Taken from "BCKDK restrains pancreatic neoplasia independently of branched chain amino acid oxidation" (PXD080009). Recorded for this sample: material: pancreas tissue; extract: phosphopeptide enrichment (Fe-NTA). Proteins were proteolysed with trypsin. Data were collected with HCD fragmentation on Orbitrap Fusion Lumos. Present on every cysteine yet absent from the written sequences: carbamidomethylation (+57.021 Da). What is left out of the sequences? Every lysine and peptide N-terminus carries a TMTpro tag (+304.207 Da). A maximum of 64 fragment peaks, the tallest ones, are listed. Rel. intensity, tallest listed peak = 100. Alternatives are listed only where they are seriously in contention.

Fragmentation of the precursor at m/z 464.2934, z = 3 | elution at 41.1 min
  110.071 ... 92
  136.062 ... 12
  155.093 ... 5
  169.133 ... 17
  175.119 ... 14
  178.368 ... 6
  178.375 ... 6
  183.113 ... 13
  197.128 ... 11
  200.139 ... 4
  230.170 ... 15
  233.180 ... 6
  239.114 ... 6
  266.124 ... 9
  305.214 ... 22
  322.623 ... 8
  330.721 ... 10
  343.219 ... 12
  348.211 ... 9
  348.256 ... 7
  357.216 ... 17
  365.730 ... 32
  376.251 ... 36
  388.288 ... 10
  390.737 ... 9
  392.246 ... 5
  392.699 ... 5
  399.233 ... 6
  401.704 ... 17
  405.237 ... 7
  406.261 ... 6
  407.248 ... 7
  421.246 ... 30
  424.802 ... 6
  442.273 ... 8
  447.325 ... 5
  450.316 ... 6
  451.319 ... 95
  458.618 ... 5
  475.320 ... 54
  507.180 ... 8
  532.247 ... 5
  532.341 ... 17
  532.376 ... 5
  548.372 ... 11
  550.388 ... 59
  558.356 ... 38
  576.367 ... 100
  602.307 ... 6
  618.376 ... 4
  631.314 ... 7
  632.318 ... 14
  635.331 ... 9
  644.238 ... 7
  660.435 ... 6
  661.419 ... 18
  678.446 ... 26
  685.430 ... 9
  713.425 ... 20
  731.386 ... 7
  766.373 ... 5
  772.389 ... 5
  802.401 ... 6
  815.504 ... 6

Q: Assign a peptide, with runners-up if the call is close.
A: AVTHQVK
Probability correct: 0.99

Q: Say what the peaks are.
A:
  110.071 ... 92 imm H
  136.062 ... 12 n/a
  155.093 ... 5 n/a
  169.133 ... 17 n/a
  175.119 ... 14 n/a
  178.368 ... 6 n/a
  178.375 ... 6 n/a
  183.113 ... 13 n/a
  197.128 ... 11 n/a
  200.139 ... 4 n/a
  230.170 ... 15 n/a
  233.180 ... 6 n/a
  239.114 ... 6 internal TH
  266.124 ... 9 internal HQ
  305.214 ... 22 cleaved tag
  322.623 ... 8 n/a
  330.721 ... 10 n/a
  343.219 ... 12 n/a
  348.211 ... 9 b4-H2O 2+
  348.256 ... 7 a1
  357.216 ... 17 b4 2+
  365.730 ... 32 n/a
  376.251 ... 36 b1
  388.288 ... 10 n/a
  390.737 ... 9 n/a
  392.246 ... 5 n/a
  392.699 ... 5 n/a
  399.233 ... 6 n/a
  401.704 ... 17 n/a
  405.237 ... 7 n/a
  406.261 ... 6 n/a
  407.248 ... 7 n/a
  421.246 ... 30 b5 2+
  424.802 ... 6 n/a
  442.273 ... 8 n/a
  447.325 ... 5 a2
  450.316 ... 6 n/a
  451.319 ... 95 y1
  458.618 ... 5 precursor-NH3 3+
  475.320 ... 54 b2
  507.180 ... 8 n/a
  532.247 ... 5 n/a
  532.341 ... 17 n/a
  532.376 ... 5 y2-H2O
  548.372 ... 11 a3
  550.388 ... 59 y2
  558.356 ... 38 b3-H2O
  576.367 ... 100 b3
  602.307 ... 6 n/a
  618.376 ... 4 n/a
  631.314 ... 7 n/a
  632.318 ... 14 n/a
  635.331 ... 9 n/a
  644.238 ... 7 n/a
  660.435 ... 6 y3-H2O
  661.419 ... 18 y3-NH3
  678.446 ... 26 y3
  685.430 ... 9 a4
  713.425 ... 20 b4
  731.386 ... 7 n/a
  766.373 ... 5 n/a
  772.389 ... 5 n/a
  802.401 ... 6 n/a
  815.504 ... 6 y4

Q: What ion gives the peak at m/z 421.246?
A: The signal at m/z 421.246 corresponds to b5 2+, namely the first 5 residues (AVTHQ), charge 2+.

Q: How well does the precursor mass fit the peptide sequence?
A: m/z (calc) = 464.2936; error = -0.4 ppm.

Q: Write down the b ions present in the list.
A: b1, b2, b3, b4 and b5.